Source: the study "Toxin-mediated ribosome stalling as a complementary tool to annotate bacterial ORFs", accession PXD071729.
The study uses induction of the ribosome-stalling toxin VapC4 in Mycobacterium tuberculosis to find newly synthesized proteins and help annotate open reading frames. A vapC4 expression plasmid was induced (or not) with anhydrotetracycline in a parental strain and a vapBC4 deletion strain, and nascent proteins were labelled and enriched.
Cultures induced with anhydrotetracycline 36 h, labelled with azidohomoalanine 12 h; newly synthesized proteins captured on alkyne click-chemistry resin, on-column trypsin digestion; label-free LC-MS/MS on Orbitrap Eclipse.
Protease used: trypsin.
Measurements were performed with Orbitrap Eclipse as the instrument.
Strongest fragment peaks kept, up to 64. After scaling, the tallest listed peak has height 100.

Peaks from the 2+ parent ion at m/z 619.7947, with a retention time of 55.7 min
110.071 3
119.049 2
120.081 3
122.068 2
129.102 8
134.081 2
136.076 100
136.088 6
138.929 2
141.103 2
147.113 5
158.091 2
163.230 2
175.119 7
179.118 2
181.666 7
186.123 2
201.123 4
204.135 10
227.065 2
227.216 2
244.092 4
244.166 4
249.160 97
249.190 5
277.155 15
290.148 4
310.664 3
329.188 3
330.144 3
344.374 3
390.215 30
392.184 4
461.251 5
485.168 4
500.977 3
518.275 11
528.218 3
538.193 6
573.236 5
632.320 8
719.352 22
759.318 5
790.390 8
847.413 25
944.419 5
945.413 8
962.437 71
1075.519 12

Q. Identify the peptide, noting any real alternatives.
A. YLDGASNGAWGK
Est. probability: 0.99

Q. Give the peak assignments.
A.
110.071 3 unassigned
119.049 2 unassigned
120.081 3 unassigned
122.068 2 unassigned
129.102 8 y1-18
134.081 2 unassigned
136.076 100 imm Y
136.088 6 unassigned
138.929 2 unassigned
141.103 2 unassigned
147.113 5 y1
158.091 2 unassigned
163.230 2 unassigned
175.119 7 unassigned
179.118 2 unassigned
181.666 7 unassigned
186.123 2 y2-18
201.123 4 unassigned
204.135 10 y2
227.065 2 unassigned
227.216 2 unassigned
244.092 4 internal DGA
244.166 4 unassigned
249.160 97 a2
249.190 5 unassigned
277.155 15 b2
290.148 4 unassigned
310.664 3 unassigned
329.188 3 unassigned
330.144 3 internal GASN
344.374 3 unassigned
390.215 30 y3
392.184 4 b3
461.251 5 y4
485.168 4 unassigned
500.977 3 unassigned
518.275 11 y5
528.218 3 unassigned
538.193 6 unassigned
573.236 5 unassigned
632.320 8 y6
719.352 22 y7
759.318 5 unassigned
790.390 8 y8
847.413 25 y9
944.419 5 y10-18
945.413 8 y10-17
962.437 71 y10
1075.519 12 y11

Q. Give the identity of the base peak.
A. Assignment for m/z 136.076: imm Y, i.e. the immonium ion of tyrosine.

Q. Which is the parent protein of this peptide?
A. Phosphate-binding protein PstS 2 (pstS2, P9WGT9), residues 200 to 211.

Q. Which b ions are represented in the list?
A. b2 and b3.

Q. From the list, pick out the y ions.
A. y1, y2, y3, y4, y5, y6, y7, y8, y9, y10 and y11.